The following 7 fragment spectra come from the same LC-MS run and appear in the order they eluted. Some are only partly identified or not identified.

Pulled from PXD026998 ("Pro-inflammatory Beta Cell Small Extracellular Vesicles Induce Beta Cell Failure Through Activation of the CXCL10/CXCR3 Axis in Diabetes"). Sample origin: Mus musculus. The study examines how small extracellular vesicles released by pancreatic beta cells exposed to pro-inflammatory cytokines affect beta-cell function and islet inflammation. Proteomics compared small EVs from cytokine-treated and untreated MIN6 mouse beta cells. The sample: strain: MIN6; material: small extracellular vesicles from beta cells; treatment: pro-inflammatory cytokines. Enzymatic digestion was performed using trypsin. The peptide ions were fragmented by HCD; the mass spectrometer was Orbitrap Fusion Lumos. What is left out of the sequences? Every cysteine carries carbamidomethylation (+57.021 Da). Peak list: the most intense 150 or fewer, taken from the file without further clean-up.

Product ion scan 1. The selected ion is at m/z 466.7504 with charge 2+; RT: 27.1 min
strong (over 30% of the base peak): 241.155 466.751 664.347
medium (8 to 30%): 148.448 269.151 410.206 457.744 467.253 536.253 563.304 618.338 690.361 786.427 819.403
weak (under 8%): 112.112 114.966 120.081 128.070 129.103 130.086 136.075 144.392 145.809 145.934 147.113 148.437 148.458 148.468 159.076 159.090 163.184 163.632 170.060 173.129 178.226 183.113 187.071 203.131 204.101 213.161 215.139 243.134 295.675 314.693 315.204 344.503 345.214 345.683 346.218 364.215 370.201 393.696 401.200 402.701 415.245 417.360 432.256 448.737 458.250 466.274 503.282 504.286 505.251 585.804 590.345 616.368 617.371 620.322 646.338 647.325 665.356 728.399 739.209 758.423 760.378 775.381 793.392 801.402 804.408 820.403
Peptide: none found

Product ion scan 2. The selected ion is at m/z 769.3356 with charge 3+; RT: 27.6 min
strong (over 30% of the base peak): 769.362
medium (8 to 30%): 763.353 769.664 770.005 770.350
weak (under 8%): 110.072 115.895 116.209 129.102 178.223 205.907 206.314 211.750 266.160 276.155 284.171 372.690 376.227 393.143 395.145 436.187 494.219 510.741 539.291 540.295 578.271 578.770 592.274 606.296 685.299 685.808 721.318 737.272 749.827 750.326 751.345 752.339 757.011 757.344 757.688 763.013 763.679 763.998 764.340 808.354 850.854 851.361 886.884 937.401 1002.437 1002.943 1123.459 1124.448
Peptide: KYRNPSNCYGEESN(deam)AVCEK, highly likely, 90%
Molecular formula: C94H144N28O36S2 | Calculated mass: 2304.9739 Da | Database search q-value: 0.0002
Fragment ions:
129.10 y1-H2O+
276.16 y2+
436.19 y3+
510.74 b8++
592.27 b9++
606.30 y5+
685.30 b11++
721.32 y6+
749.83 b12++
750.33 b12++ 13C
808.35 y7+
850.85 b14++
851.36 b14++ 13C
937.40 y8+
1123.46 y10+

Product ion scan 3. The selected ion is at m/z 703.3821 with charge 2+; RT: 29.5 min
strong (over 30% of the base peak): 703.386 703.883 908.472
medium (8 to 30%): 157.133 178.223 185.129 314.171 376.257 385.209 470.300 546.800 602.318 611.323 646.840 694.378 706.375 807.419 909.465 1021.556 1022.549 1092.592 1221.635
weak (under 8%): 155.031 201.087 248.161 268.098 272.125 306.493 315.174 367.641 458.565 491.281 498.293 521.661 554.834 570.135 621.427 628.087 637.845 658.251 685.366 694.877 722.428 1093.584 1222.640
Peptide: LAEALTTSQN(deam)KTK, almost certain, 99%
Molecular formula: C59H104N16O23 | Calculated mass: 1404.7460 Da | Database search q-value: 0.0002
Fragment ions:
157.13 a2+
185.13 b2+
201.09 int(AE)
248.16 y2+
272.13 int(AEA)
314.17 b3+
315.17 b3+ 13C
376.26 y3+
385.21 b4+
470.30 a5+
491.28 y4+
498.29 b5+
546.80 y10++
602.32 y5-NH3+
611.32 y11++
646.84 y12++
694.38 parent-H2O++
694.88 parent-H2O++ 13C
703.39 parent++
703.88 parent++ 13C
706.38 y6+
807.42 y7+
908.47 y8+
1021.56 y9+
1092.59 y10+
1221.64 y11+
1222.64 y11+ 13C

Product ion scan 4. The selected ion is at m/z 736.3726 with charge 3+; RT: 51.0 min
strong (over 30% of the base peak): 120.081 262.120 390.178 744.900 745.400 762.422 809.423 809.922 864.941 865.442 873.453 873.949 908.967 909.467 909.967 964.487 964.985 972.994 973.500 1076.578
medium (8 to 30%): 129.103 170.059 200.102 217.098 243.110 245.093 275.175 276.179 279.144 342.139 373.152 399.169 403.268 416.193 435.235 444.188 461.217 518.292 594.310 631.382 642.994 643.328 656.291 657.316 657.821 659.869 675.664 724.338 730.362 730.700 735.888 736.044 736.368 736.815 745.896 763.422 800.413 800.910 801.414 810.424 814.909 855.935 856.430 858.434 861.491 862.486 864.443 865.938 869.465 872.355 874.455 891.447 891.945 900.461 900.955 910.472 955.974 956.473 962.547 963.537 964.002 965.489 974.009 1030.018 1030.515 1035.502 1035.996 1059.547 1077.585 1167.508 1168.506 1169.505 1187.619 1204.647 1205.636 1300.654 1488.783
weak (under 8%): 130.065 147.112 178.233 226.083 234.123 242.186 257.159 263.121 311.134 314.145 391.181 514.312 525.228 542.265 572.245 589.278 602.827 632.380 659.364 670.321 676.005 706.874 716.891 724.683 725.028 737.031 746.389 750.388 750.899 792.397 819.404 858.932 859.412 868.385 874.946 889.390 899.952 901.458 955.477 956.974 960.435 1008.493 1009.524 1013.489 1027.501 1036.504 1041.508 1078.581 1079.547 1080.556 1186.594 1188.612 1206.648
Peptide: FNQAQEGNIQNTVMLDKQK as its M+1 isotope, almost certain, 99%
Molecular formula: C93H152N28O32S | Calculated mass: 2205.0848 Da | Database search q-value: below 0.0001
Fragment ions:
120.08 Imm-F
129.10 y1-H2O+
147.11 y1+
200.10 int(QA)
234.12 a2+
243.11 int(NQ)
245.09 b2-NH3+
262.12 b2+
263.12 b2+ 13C
275.18 y2+
276.18 y2+ 13C
314.15 int(NQA)
373.15 b3-NH3+
390.18 b3+
391.18 b3+ 13C
403.27 y3+
444.19 b4-NH3+
461.22 b4+
518.29 y4+
572.25 b5-NH3+
589.28 b5+
594.31 y10-NH3++
602.83 y10++
631.38 y5+
632.38 y5+ 13C
659.36 y11++
659.87 y11++ 13C
730.36 parent-NH3+++
730.70 parent-NH3+++ 13C
736.04 parent+++
744.90 y13++
745.40 y13++ 13C
745.90 y13++ 13C2
762.42 y6+
763.42 y6+ 13C
800.41 y14-H2O++
800.91 y14-H2O++ 13C
801.41 y14-H2O++ 13C2
809.42 y14++
809.92 y14++ 13C
810.42 y14++ 13C2
861.49 y7+
864.44 y15-H2O++
864.94 y15-NH3++
865.44 y15-NH3++ 13C
865.94 y15-NH3++ 13C2
872.36 b8-NH3+
873.45 y15++
873.95 y15++ 13C
874.46 y15++ 13C2
889.39 b8+
899.95 y16-H2O++
900.46 y16-NH3++
900.96 y16-NH3++ 13C
901.46 y16-NH3++ 13C2
908.97 y16++
909.47 y16++ 13C
909.97 y16++ 13C2
910.47 y16++ 13C3
962.55 y8+
964.00 y17-H2O++
964.49 y17-NH3++
964.99 y17-NH3++ 13C
965.49 y17-NH3++ 13C2
972.99 y17++
973.50 y17++ 13C
974.01 y17++ 13C2
1030.02 y18++
1030.52 b18++
1059.55 y9-NH3+
1076.58 y9+
1077.59 y9+ 13C
1078.58 y9+ 13C2
1187.62 y10-NH3+
1188.61 y10-NH3+ 13C
1204.65 y10+
1488.78 y13+

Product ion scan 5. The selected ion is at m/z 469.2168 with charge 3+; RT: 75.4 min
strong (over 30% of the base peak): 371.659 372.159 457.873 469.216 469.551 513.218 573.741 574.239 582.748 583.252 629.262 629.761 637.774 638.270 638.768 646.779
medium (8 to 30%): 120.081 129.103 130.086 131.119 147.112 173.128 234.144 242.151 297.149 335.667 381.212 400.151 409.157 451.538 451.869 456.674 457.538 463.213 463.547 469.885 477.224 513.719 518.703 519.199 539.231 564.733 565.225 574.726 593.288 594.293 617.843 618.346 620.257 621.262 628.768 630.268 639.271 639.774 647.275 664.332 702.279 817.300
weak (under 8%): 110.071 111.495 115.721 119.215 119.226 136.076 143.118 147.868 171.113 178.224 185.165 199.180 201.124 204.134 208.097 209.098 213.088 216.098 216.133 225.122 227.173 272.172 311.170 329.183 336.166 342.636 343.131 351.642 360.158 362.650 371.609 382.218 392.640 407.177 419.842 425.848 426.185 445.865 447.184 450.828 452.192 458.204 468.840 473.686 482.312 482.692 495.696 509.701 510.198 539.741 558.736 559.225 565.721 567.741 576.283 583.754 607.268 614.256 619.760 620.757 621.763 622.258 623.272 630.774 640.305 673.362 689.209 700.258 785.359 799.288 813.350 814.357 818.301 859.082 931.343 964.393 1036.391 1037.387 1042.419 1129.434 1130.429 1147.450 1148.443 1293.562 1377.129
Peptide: LQSLFDAPDFSK, carrying a calcium ion in place of two protons (+37.947 Da) at an undetermined site, highly likely, 90%
Fragment ions:
120.08 Imm-F
129.10 y1-H2O+
130.09 y1-NH3+
147.11 y1+
173.13 int(SL-CO)
201.12 int(SL)
213.09 int(PD)
216.10 int(QS)
216.13 y2-H2O+
225.12 b2-NH3+
234.14 y2+
242.15 b2+
297.15 y5++
311.17 b3-H2O+
329.18 b3+
360.16 int(PDF)
381.21 y3+
382.22 y3+ 13C
400.15 y7-H2O++
409.16 y7++
447.18 int(PDFS)
463.21 parent-H2O+++
463.55 parent-H2O+++ 13C
469.22 parent+++
469.55 parent+++ 13C
469.89 parent+++ 13C2
473.69 y8-H2O++
482.69 y8++
539.23 y9++
573.74 y10-H2O++
574.24 y10-NH3++
582.75 y10++
583.25 y10++ 13C
583.75 y10++ 13C2
593.29 y5+
594.29 y5+ 13C
637.77 y11-H2O++
638.27 y11-NH3++
638.77 y11-NH3++ 13C
639.27 y11-NH3++ 13C2
639.77 y11-NH3++ 13C3
646.78 y11++
647.28 y11++ 13C
664.33 y6+
799.29 y7-H2O+
813.35 b7+
814.36 b7+ 13C
817.30 y7+
818.30 y7+ 13C
1147.45 y10-NH3+

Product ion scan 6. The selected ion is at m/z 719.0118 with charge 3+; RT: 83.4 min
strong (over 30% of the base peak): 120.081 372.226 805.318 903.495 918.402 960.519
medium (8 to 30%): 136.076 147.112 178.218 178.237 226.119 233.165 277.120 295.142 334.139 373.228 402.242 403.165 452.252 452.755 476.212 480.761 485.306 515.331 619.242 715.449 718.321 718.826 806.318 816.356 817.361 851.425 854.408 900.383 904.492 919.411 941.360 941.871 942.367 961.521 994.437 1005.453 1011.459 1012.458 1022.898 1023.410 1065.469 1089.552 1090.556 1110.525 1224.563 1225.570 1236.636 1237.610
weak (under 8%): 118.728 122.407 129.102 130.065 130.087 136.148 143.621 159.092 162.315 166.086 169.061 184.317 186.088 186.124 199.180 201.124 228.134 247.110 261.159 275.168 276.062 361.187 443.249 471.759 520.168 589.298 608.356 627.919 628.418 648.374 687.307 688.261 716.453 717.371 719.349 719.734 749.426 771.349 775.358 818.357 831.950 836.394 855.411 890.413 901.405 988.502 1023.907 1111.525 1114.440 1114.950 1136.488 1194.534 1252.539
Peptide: VM(ox)AGDEWLFEGPGTYIPQK as its M+1 isotope, highly likely, 90%
Molecular formula: C99H144N22O30S | Calculated mass: 2153.0139 Da | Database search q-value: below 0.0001
Fragment ions:
120.08 Imm-F
129.10 y1-H2O+
130.09 y1-NH3+
136.08 Imm-Y
147.11 y1+
159.09 Imm-W
226.12 int(PQ)
233.17 int(LF-CO)
247.11 b2+
261.16 int(LF)
275.17 y2+
277.12 int(FE)
334.14 int(FEG)
372.23 y3+
373.23 y3+ 13C
443.25 y8-H2O++
452.25 y8++
452.76 y8++ 13C
471.76 y9-H2O++
480.76 y9++
485.31 y4+
619.24 b6+
648.37 y5+
749.43 y6+
805.32 b7+
806.32 b7+ 13C
854.41 b8-CH4SO+
855.41 b8-CH4SO+ 13C
890.41 a8+
900.38 b8-H2O+
903.50 y8+
904.49 y8+ 13C
918.40 b8+
919.41 b8+ 13C
960.52 y9+
961.52 y9+ 13C
1065.47 b9+
1089.55 y10+
1090.56 y10+ 13C
1194.53 b10+
1236.64 y11+

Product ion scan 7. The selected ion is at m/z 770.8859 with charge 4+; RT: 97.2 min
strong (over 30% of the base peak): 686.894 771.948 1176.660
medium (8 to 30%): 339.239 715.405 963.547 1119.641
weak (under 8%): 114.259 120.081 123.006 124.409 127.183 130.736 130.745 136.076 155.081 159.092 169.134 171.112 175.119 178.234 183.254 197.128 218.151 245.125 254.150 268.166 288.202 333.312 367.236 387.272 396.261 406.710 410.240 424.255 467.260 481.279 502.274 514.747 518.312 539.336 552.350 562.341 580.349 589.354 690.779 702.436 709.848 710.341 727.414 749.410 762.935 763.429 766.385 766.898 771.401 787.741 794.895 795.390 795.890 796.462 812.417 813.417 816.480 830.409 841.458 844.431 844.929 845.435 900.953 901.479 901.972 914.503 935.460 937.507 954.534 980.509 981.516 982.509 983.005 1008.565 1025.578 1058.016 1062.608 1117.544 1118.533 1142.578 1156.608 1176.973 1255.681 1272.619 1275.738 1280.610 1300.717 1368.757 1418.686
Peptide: AVM(ox)ALQEASEAYLVGLFEDTNLCAIHAK, highly likely, 90%
Molecular formula: C135H214N34O44S2 | Calculated mass: 3079.4995 Da | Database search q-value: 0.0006 | Specificity: one end was not made by the enzyme
Fragment ions:
120.08 Imm-F
136.08 Imm-Y
171.11 b2+
218.15 y2+
254.15 b3-CH4SO+
502.27 b5+
539.34 y5+
709.85 y12++
766.39 y13++
794.90 y14++
795.39 y14++ 13C
795.89 y14++ 13C2
830.41 b8+
844.43 y15++
844.93 y15++ 13C
845.44 y15++ 13C2
900.95 y16++
982.51 y17++
983.01 y17++ 13C
1117.54 y20-NH3++
1142.58 y10+
1280.61 b12+
1418.69 y12+